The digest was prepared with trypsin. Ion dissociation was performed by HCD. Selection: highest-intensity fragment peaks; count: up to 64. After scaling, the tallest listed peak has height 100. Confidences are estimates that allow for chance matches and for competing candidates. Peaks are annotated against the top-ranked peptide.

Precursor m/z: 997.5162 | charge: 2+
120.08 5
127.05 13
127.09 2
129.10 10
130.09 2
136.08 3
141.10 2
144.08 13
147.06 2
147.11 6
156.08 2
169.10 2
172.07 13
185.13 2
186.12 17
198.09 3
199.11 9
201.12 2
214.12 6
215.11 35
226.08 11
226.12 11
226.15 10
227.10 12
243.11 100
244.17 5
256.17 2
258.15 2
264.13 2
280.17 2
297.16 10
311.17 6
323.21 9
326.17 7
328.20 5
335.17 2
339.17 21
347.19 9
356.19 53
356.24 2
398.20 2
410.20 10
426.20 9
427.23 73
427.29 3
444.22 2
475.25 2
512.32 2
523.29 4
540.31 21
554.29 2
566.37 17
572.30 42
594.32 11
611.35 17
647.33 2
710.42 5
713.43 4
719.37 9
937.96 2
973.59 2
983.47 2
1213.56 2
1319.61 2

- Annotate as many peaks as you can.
  147.11: y1 +K
347.19: y3 +AE
475.25: y4 +Q
572.30: y5 +P
719.37: y6 +F
172.07: b1 +(cam)-N
243.11: b2 +A
356.19: b3 +L
427.23: b4 +A
540.31: b5 +I
611.35: b6 +A
710.42: b7 +V
129.10: y1-H2O
130.09: y1-NH3
258.15: y2-H2O
554.29: y5-H2O
226.08: b2-NH3
339.17: b3-NH3
410.20: b4-NH3
523.29: b5-NH3
594.32: b6-NH3
144.08: a1
215.11: a2
328.20: a3
512.32: a5
185.13: AL internal
226.12: PQ internal
256.17: ALA internal
297.16: PQA internal
426.20: PQAE internal
120.08: imm F
136.08: imm Y

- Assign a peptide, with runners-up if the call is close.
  {"(cam)-NALAIAVATEYTFPQAEK": 0.90}

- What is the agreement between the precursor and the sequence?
  Calculated m/z: 997.5151; error: +1.1 ppm.

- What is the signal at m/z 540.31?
  The peak at m/z 540.31 is assigned to b5, which represents the first 5 residues (NALAI), charge 1+.

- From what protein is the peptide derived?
  Large ribosomal subunit protein uL10y (RPP0B, Q42112), residues 249 to 266 (other genes whose proteins hold it: 1).

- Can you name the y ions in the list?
  y1, y3, y4, y5 and y6.